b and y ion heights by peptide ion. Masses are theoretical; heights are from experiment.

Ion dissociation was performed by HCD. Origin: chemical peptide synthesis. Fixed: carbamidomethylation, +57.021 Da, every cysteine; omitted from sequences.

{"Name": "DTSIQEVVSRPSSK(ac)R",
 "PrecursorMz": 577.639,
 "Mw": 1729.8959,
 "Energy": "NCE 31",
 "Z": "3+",
 "peakList": [[175.12, 0.02, "y1"], [217.08, 0.07, "b2"], [304.11, 0.04, "b3"], [386.72, 0.01, "y6^2"], [430.24, 0.07, "y7^2"], [479.78, 0.13, "y8^2"], [529.31, 0.18, "y9^2"], [593.83, 0.38, "y10^2"], [616.34, 0.06, "y5"], [657.86, 1.00, "y11^2"], [714.40, 0.29, "y12^2"], [757.92, 0.65, "y13^2"]]}

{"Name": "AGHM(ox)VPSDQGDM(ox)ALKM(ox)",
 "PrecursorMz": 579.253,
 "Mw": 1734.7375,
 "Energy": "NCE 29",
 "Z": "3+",
 "peakList": [[166.05, 0.26, "y1"], [266.12, 0.14, "b3"], [294.15, 0.48, "y2"], [305.14, 0.12, "b6^2"], [313.16, 0.07, "y5^2"], [370.67, 0.07, "y6^2"], [399.18, 0.06, "y7^2"], [406.17, 0.19, "b8^2"], [407.23, 0.22, "y3"], [413.16, 0.29, "b4"], [470.20, 0.06, "b9^2"], [478.27, 0.25, "y4"], [498.71, 0.07, "b10^2"], [512.23, 1.00, "b5"], [556.23, 0.06, "b11^2"], [564.24, 0.06, "y10^2"], [609.28, 0.06, "b6"], [612.77, 0.19, "y11^2"], [625.30, 0.22, "y5"], [629.74, 0.06, "b12^2"], [665.26, 0.08, "b13^2"], [696.31, 0.14, "b7"], [740.33, 0.16, "y6"], [797.35, 0.50, "y7"], [811.34, 0.28, "b8"], [925.41, 0.08, "y8"]]}

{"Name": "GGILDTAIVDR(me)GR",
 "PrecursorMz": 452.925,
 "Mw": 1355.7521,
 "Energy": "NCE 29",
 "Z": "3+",
 "peakList": [[115.05, 0.02, "b2"], [175.12, 0.01, "y1"], [201.63, 0.07, "y3^2"], [228.13, 0.13, "b3"], [365.22, 0.03, "y6^2"], [400.74, 0.04, "y7^2"], [402.26, 0.06, "y3"], [451.26, 0.40, "y8^2"], [508.78, 0.69, "y9^2"], [565.32, 1.00, "y10^2"], [621.86, 0.05, "y11^2"]]}

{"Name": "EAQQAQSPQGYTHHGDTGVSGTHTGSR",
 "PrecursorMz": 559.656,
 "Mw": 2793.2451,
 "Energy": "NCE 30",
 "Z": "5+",
 "peakList": [[175.12, 0.02, "y1"], [201.09, 0.03, "b2"], [279.14, 0.09, "y5^2"], [319.17, 0.08, "y3"], [329.15, 0.03, "b3"], [358.18, 0.04, "y7^2"], [401.69, 0.19, "y8^2"], [411.19, 0.03, "y13^3"], [420.22, 0.22, "y4"], [456.88, 0.17, "y14^3"], [457.20, 0.19, "b4"], [479.74, 0.03, "y10^2"], [528.24, 0.16, "b5"], [530.26, 0.14, "y11^2"], [536.25, 0.08, "y16^3"], [557.28, 0.15, "y5"], [590.60, 0.03, "y17^3"], [609.61, 0.75, "y18^3"], [616.29, 0.18, "y13^2"], [652.30, 0.16, "y19^3"], [656.30, 0.08, "b6"], [658.33, 0.04, "y6"], [684.65, 1.00, "y20^3"], [684.82, 0.22, "y14^2"], [713.66, 0.25, "y21^3"], [715.35, 0.13, "y7"], [743.33, 0.04, "b7"], [753.35, 0.03, "y15^2"], [802.38, 0.35, "y8"], [803.87, 0.09, "y16^2"], [913.91, 0.26, "y18^2"], [958.47, 0.04, "y10"], [977.94, 0.04, "y19^2"], [1026.47, 0.03, "y20^2"], [1059.52, 0.03, "y11"], [1231.57, 0.03, "y13"]]}

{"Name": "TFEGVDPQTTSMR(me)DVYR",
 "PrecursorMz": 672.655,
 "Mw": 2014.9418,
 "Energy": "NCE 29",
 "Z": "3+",
 "peakList": [[175.12, 0.01, "y1"], [249.12, 0.26, "b2"], [378.17, 0.05, "b3"], [435.19, 0.04, "b4"], [437.25, 0.05, "y3"], [571.78, 0.01, "y9^2"], [684.34, 1.00, "y11^2"], [741.85, 0.29, "y12^2"], [791.39, 0.08, "y13^2"], [819.90, 0.51, "y14^2"], [884.42, 0.79, "y15^2"], [957.95, 0.02, "y16^2"]]}

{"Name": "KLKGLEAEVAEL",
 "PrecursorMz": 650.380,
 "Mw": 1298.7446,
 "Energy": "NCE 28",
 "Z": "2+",
 "peakList": [[132.10, 0.22, "y1"], [242.19, 0.10, "b2"], [261.14, 0.31, "y2"], [332.18, 0.26, "y3"], [370.28, 0.09, "b3"], [370.74, 0.05, "b7^2"], [427.30, 0.02, "b4"], [431.25, 0.08, "y4"], [435.26, 0.31, "b8^2"], [484.79, 0.61, "b9^2"], [520.31, 0.67, "b10^2"], [540.39, 0.15, "b5"], [584.83, 0.95, "b11^2"], [669.43, 0.24, "b6"], [740.47, 0.24, "b7"], [869.51, 0.65, "b8"], [968.58, 0.85, "b9"], [1039.61, 1.00, "b10"], [1058.57, 0.05, "y10"], [1168.66, 0.21, "b11"], [1171.66, 0.02, "y11"]]}

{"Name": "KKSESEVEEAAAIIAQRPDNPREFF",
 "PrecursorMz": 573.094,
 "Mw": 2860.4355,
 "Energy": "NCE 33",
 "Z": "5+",
 "peakList": [[129.10, 0.33, "b2^2"], [166.09, 0.34, "y1"], [257.20, 0.02, "b2"], [313.15, 0.03, "y2"], [394.71, 0.03, "b7^2"], [459.23, 0.06, "b8^2"], [473.27, 0.02, "b4"], [497.26, 0.03, "y12^3"], [523.75, 0.15, "b9^2"], [559.27, 0.28, "b10^2"], [589.29, 0.05, "y9^2"], [594.79, 0.29, "b11^2"], [598.30, 0.02, "y4"], [630.31, 0.25, "b12^2"], [653.32, 0.23, "y10^2"], [686.85, 0.06, "b13^2"], [688.84, 1.00, "y11^2"], [689.35, 0.76, "b6"], [695.35, 0.05, "y5"], [745.38, 0.96, "y12^2"], [755.39, 0.01, "b21^3"], [788.41, 0.04, "b7"], [801.92, 0.21, "y13^2"], [809.39, 0.14, "y6"], [837.44, 0.10, "y14^2"], [872.96, 0.03, "y15^2"], [917.46, 0.04, "b8"], [1021.47, 0.05, "y8"], [1046.50, 0.02, "b9"], [1259.61, 0.02, "b12"]]}

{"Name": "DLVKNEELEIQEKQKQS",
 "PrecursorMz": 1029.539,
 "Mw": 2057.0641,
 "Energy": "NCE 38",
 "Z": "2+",
 "peakList": [[106.05, 0.01, "y1"], [229.12, 1.00, "b2"], [234.11, 0.11, "y2"], [328.19, 0.13, "b3"], [362.20, 0.31, "y3"], [456.28, 0.03, "b4"], [471.25, 0.02, "b8^2"], [490.26, 0.06, "y4"], [570.32, 0.12, "b5"], [618.36, 0.17, "y5"], [699.37, 0.08, "b6"], [747.40, 0.09, "y6"], [848.94, 0.02, "b14^2"], [865.95, 0.03, "y14^2"], [875.46, 0.06, "y7"], [941.49, 0.03, "b8"], [988.54, 0.06, "y8"], [1070.54, 0.05, "b9"], [1117.58, 0.04, "y9"], [1230.67, 0.03, "y10"]]}

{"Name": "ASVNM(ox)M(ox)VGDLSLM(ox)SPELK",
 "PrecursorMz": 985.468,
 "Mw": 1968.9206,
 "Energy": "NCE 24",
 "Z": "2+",
 "peakList": [[147.11, 0.09, "y1"], [258.14, 0.02, "b3"], [260.20, 0.13, "y2"], [372.19, 0.05, "b4"], [389.24, 0.02, "y3"], [486.29, 0.47, "y4"], [519.22, 0.09, "b5"], [573.32, 0.51, "y5"], [666.26, 0.11, "b6"], [720.36, 0.25, "y6"], [765.33, 0.24, "b7"], [799.88, 0.16, "y14^2"], [822.35, 0.04, "b8"], [833.44, 0.24, "y7"], [856.90, 0.40, "y15^2"], [906.43, 0.16, "y16^2"], [920.48, 0.49, "y8"], [937.38, 0.11, "b9"], [949.95, 0.04, "y17^2"], [1033.56, 0.24, "y9"], [1050.46, 0.09, "b10"], [1137.49, 0.04, "b11"], [1148.59, 0.15, "y10"], [1205.61, 1.00, "y11"], [1250.58, 0.04, "b12"], [1304.68, 0.29, "y12"], [1397.61, 0.07, "b13"], [1451.71, 0.18, "y13"], [1484.64, 0.05, "b14"], [1598.75, 0.05, "y14"], [1712.79, 0.02, "y15"]]}

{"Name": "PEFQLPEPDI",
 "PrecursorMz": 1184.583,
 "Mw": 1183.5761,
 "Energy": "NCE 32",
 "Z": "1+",
 "peakList": [[227.10, 0.51, "b2"], [247.13, 0.07, "y2"], [344.18, 1.00, "y3"], [374.17, 0.41, "b3"], [473.22, 0.03, "y4"], [502.23, 0.89, "b4"], [570.28, 0.44, "y5"], [615.31, 0.56, "b5"], [683.36, 0.16, "y6"], [712.37, 0.08, "b6"], [841.41, 0.16, "b7"]]}

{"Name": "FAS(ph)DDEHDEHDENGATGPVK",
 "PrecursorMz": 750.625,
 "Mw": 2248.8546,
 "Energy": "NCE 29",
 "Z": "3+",
 "peakList": [[147.11, 0.62, "y1"], [219.11, 0.64, "b2"], [246.18, 0.05, "y2"], [343.23, 0.22, "y3"], [386.11, 0.16, "b3"], [400.26, 0.36, "y4"], [501.14, 0.06, "b4"], [501.30, 0.40, "y5"], [562.77, 0.45, "y11^2"], [572.34, 0.07, "y6"], [616.17, 0.09, "b5"], [627.29, 0.87, "y12^2"], [629.36, 0.46, "y7"], [632.20, 0.10, "b10^2"], [684.80, 0.32, "y13^2"], [689.71, 0.14, "b11^2"], [743.40, 0.65, "y8"], [753.33, 0.68, "y14^2"], [817.86, 0.47, "y15^2"], [872.45, 0.71, "y9"], [875.37, 0.57, "y16^2"], [932.88, 0.58, "y17^2"], [987.47, 1.00, "y10"], [997.29, 0.15, "b8"], [1016.38, 0.38, "y18^2"], [1052.38, 0.11, "b19^2"], [1124.53, 0.15, "y11"], [1368.60, 0.10, "y13"]]}

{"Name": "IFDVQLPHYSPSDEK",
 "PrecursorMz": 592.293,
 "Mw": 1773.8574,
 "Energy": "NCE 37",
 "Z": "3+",
 "peakList": [[147.11, 0.21, "y1"], [261.16, 0.17, "b2"], [276.16, 0.35, "y2"], [376.19, 0.18, "b3"], [391.18, 0.08, "y3"], [475.26, 0.02, "b4"], [478.21, 0.06, "y4"], [481.71, 0.23, "y8^2"], [530.24, 0.27, "y9^2"], [575.27, 0.65, "y5"], [586.78, 0.03, "y10^2"], [603.31, 0.04, "b5"], [650.81, 0.02, "y11^2"], [662.30, 0.47, "y6"], [700.35, 0.05, "y12^2"], [757.86, 0.04, "y13^2"], [825.36, 0.42, "y7"], [831.39, 0.02, "y14^2"], [962.42, 0.22, "y8"], [1059.47, 1.00, "y9"], [1172.56, 0.11, "y10"], [1300.62, 0.02, "y11"]]}

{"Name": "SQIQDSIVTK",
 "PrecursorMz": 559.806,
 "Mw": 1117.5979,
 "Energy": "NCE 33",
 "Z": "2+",
 "peakList": [[147.11, 0.09, "y1"], [216.10, 1.00, "b2"], [248.16, 0.22, "y2"], [329.18, 0.07, "b3"], [347.23, 0.21, "y3"], [452.26, 0.01, "y8^2"], [460.31, 0.04, "y4"], [547.34, 0.14, "y5"], [662.37, 0.26, "y6"], [790.43, 0.35, "y7"], [903.51, 0.45, "y8"]]}

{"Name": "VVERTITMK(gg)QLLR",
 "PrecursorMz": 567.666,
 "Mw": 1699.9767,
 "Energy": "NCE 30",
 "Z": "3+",
 "peakList": [[175.12, 0.13, "y1"], [199.14, 0.10, "b2"], [288.20, 0.12, "y2"], [293.17, 0.02, "b5^2"], [349.71, 0.01, "b6^2"], [386.25, 0.12, "y5^2"], [400.24, 0.03, "b7^2"], [401.29, 0.18, "y3"], [451.77, 0.08, "y6^2"], [484.29, 0.02, "b4"], [502.29, 0.05, "y7^2"], [529.35, 0.37, "y4"], [585.34, 0.08, "b5"], [586.83, 0.03, "b9^2"], [650.86, 0.02, "b10^2"], [687.41, 0.10, "y10^2"], [698.42, 0.16, "b6"], [707.40, 0.02, "b11^2"], [751.93, 1.00, "y11^2"], [763.94, 0.02, "b12^2"], [771.48, 0.23, "y5"], [799.47, 0.18, "b7"], [801.46, 0.73, "y12^2"], [902.52, 0.15, "y6"], [930.51, 0.15, "b8"], [1003.57, 0.08, "y7"], [1172.65, 0.01, "b9"]]}